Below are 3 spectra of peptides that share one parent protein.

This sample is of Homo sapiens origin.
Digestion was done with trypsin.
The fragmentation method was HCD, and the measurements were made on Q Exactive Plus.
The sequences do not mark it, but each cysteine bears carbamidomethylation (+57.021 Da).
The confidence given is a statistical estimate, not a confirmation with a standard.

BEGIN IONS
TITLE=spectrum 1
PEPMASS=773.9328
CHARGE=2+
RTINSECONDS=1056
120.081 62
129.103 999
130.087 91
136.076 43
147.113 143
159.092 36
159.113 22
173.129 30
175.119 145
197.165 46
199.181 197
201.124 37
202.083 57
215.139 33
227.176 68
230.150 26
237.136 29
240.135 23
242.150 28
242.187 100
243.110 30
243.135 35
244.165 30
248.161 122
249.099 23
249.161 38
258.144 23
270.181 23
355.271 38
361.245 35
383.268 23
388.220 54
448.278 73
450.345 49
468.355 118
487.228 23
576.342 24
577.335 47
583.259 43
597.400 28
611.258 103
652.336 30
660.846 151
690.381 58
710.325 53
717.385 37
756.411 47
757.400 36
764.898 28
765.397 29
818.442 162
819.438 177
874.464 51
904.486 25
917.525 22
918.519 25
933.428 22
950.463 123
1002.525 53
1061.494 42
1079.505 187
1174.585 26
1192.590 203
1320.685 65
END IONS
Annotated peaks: y1+ +K at 147.113, y2+ +T at 248.161, y3+ +L at 361.245, y4+ +S at 448.278, y5+ +Q at 576.342, y6+ +N at 690.381, y8+ +ME at 950.463, y9+ +E at 1079.505, y10+ +L at 1192.590, y11+ +K at 1320.685, y11++ at 660.846, y12++ +L at 717.385, b2+ +LL at 227.176, b3+ +K at 355.271, b4+ +L at 468.355, b5+ +E at 597.400, y1-H2O+ at 129.103, y1-NH3+ at 130.087, y2-H2O+ at 230.150, y8-NH3+ at 933.428, y9-H2O+ at 1061.494, y10-H2O+ at 1174.585, y11-NH3++ at 652.336, b4-H2O+ at 450.345, a2+ at 199.181, SL-CO internal at 173.129, SL internal at 201.124, LT internal at 215.139, LK internal at 242.187, NQ internal at 243.110, LE internal at 243.135
Putative peptide: LLKLEMENQSLTK
ID confidence: 99%

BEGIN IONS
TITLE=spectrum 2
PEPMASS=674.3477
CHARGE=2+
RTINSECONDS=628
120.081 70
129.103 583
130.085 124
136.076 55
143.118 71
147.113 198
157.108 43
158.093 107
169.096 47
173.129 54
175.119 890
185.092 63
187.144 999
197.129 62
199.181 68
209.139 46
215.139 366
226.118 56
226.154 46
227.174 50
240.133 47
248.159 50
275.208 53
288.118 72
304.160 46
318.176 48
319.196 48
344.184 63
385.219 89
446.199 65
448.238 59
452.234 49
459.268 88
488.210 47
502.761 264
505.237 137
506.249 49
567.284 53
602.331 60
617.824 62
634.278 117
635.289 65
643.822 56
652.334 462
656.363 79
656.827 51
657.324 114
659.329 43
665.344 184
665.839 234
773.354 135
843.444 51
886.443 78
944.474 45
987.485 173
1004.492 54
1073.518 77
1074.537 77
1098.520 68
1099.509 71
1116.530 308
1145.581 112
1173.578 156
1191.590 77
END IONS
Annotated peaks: y1+ +R at 175.119, y2+ +E at 304.160, y4+ +NS at 505.237, y5+ +E at 634.278, y7++ +LR at 452.234, y8++ +T at 502.761, y9++ +E at 567.284, b2+ +TI at 215.139, b3+ +E at 344.184, b7+ at 843.444, b10+ +NSE at 1173.578, y1-H2O+ at 157.108, y1-NH3+ at 158.093, y4-NH3+ at 488.210, y6-NH3+ at 773.354, y7-NH3+ at 886.443, y8-NH3+ at 987.485, y9-NH3+ at 1116.530, b2-H2O+ at 197.129, a2+ at 187.144, a10+ at 1145.581, precursor-H2O++ at 665.344, precursor-NH3++ at 665.839
Putative peptide: TIETLRENSER
ID confidence: 99%

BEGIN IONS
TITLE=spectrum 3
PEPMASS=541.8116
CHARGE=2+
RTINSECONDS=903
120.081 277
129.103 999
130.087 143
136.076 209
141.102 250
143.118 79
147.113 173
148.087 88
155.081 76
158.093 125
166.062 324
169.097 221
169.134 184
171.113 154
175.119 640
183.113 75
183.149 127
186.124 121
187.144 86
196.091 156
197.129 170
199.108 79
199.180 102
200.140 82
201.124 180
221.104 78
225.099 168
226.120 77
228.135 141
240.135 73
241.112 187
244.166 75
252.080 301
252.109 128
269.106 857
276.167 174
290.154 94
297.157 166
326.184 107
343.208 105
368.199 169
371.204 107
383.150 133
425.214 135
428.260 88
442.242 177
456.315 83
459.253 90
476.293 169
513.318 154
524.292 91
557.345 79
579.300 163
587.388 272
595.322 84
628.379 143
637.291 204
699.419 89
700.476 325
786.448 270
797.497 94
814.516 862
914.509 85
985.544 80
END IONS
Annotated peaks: y1+ +R at 175.119, y5+ at 587.388, y6+ +L at 700.476, y7+ +N at 814.516, y8++ +H at 476.293, b2+ +MH at 269.106, b3+ +N at 383.150, y1-NH3+ at 158.093, y7-NH3+ at 797.497, a2+ at 241.112
Putative peptide: MHNLSILVR
ID confidence: 99%

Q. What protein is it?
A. Girdin (CCDC88A, Q3V6T2).